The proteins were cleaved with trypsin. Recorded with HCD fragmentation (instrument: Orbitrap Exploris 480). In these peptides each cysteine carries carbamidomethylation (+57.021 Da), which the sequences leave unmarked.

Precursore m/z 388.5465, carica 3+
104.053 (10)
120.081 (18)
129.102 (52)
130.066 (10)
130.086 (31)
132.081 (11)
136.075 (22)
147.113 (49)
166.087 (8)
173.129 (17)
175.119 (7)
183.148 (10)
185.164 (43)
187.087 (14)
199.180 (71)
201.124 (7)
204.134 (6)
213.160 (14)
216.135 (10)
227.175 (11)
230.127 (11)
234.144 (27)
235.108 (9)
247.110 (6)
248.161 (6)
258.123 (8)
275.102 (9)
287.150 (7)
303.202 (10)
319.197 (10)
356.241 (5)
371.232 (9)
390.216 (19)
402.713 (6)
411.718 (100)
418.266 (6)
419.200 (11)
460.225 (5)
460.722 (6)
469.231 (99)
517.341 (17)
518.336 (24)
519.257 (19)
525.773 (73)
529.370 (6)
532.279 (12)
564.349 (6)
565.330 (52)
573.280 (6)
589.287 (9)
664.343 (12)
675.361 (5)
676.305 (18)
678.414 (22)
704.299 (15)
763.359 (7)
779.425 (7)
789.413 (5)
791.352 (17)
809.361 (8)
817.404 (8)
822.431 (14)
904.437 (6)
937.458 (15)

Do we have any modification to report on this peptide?
No.

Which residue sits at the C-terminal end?
K, that is, lysine.

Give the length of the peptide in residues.
Residues: 10.

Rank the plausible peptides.
  LLDFRPGMSK (prob. 0.99)

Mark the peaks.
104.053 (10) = immonium M
120.081 (18) = immonium F
129.102 (52) = y1-H2O
130.066 (10) = none
130.086 (31) = y1-NH3
132.081 (11) = none
136.075 (22) = none
147.113 (49) = y1
166.087 (8) = none
173.129 (17) = none
175.119 (7) = none
183.148 (10) = none
185.164 (43) = none
187.087 (14) = none
199.180 (71) = a2
201.124 (7) = none
204.134 (6) = none
213.160 (14) = none
216.135 (10) = y2-H2O
227.175 (11) = b2
230.127 (11) = none
234.144 (27) = y2
235.108 (9) = none
247.110 (6) = none
248.161 (6) = none
258.123 (8) = none
275.102 (9) = none
287.150 (7) = none
303.202 (10) = none
319.197 (10) = none
356.241 (5) = none
371.232 (9) = none
390.216 (19) = none
402.713 (6) = y7-H2O^2
411.718 (100) = y7^2
418.266 (6) = none
419.200 (11) = int(DFR)
460.225 (5) = y8-H2O^2
460.722 (6) = y8-NH3^2
469.231 (99) = y8^2
517.341 (17) = none
518.336 (24) = none
519.257 (19) = y5
525.773 (73) = y9^2
529.370 (6) = none
532.279 (12) = none
564.349 (6) = none
565.330 (52) = none
573.280 (6) = none
589.287 (9) = none
664.343 (12) = none
675.361 (5) = y6
676.305 (18) = none
678.414 (22) = none
704.299 (15) = none
763.359 (7) = none
779.425 (7) = none
789.413 (5) = none
791.352 (17) = none
809.361 (8) = none
817.404 (8) = none
822.431 (14) = y7
904.437 (6) = none
937.458 (15) = y8

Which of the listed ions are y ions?
y1, y2, y5, y6, y7, y8 and y9.

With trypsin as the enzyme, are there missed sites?
None were missed.